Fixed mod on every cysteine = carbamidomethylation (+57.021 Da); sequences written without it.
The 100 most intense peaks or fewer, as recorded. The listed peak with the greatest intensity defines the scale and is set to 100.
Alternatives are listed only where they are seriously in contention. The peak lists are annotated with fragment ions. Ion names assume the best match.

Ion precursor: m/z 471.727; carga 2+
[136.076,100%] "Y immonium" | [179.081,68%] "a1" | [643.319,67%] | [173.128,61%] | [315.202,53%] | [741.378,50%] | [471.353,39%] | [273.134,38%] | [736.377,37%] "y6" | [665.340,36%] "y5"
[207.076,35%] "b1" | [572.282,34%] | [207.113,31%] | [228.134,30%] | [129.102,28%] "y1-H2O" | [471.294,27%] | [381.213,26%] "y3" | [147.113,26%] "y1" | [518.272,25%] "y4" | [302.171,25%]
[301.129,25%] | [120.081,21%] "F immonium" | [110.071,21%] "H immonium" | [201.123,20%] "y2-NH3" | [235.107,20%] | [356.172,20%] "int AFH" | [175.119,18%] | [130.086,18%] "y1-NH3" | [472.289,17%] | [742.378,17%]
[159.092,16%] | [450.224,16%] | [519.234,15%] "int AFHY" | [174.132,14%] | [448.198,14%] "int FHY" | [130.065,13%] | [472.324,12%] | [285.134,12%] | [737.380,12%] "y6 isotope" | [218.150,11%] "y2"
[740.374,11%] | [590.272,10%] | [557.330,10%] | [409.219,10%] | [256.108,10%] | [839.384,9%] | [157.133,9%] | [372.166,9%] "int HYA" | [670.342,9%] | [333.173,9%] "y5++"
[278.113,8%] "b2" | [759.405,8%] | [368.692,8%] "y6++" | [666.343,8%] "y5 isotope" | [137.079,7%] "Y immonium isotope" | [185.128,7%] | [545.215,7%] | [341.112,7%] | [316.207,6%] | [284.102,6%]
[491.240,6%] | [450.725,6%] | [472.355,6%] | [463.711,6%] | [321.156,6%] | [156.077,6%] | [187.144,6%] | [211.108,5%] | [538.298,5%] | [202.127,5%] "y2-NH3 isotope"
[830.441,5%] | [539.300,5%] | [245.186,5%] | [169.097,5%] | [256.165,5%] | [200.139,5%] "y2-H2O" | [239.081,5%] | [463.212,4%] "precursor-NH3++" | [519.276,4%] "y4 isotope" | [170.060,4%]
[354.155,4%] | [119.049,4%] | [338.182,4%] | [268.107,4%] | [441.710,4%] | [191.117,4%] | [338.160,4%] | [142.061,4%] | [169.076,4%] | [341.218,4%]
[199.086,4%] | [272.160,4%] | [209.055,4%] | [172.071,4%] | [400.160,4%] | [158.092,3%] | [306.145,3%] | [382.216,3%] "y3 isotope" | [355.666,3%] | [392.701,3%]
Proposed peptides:
1. [Carbamyl]-YAFHYAK: high, 85%
Modifications: carbamylation on the N-terminus
Elemental formula: C46H59N11O11
Bonds covered: 6 of 6
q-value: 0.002
Source protein: Isocitrate dehydrogenase [NAD] subunit 2, mitochondrial (IDH, A0A0F7SJG1)
Position in protein: 197-203
Species: Phaffia rhodozyma
Precursor neutral mass: 941.439 Da
Order not shown by the fragments: none

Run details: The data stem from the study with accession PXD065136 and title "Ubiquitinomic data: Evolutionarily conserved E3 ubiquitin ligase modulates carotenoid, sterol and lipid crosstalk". The sample is from Phaffia rhodozyma. The protease used was trypsin. For these measurements the instrument was Q Exactive HF-X and fragmentation was done by HCD.